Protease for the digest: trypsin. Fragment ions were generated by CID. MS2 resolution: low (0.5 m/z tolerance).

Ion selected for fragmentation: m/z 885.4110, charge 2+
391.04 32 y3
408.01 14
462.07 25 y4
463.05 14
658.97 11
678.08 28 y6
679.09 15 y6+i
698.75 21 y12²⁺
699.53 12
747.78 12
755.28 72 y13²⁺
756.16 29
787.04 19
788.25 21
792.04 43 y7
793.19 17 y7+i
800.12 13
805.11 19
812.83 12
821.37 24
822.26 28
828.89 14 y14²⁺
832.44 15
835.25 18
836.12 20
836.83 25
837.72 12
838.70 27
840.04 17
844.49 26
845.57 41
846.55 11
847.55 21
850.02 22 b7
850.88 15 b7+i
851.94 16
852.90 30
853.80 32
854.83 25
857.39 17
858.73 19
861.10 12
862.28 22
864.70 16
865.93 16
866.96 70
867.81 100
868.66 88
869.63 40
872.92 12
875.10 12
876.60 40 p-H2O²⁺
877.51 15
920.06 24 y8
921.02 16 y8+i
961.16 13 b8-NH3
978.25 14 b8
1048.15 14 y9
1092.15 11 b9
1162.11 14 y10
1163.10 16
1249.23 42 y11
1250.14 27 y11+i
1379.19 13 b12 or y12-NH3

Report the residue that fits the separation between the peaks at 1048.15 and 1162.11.
The step is 113.96; asparagine (N) has residue mass 114.04 and matches it.

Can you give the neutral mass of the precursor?
Mass (neutral) 1768.807 Da, computed as (m/z − 1.00728) × 2.

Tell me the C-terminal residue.
Arginine, i.e. R.

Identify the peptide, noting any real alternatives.
IFIM[Oxidation]SNQQNSEASER
Reliability: 0.99

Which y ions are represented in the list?
y3, y4, y6, y7, y8, y9, y10, y11, y12, y13 and y14.

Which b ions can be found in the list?
b7, b8 and b9.

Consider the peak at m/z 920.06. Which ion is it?
m/z 920.06 represents y8, namely the last 8 residues (QNSEASER), charge 1+.

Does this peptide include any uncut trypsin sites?
No.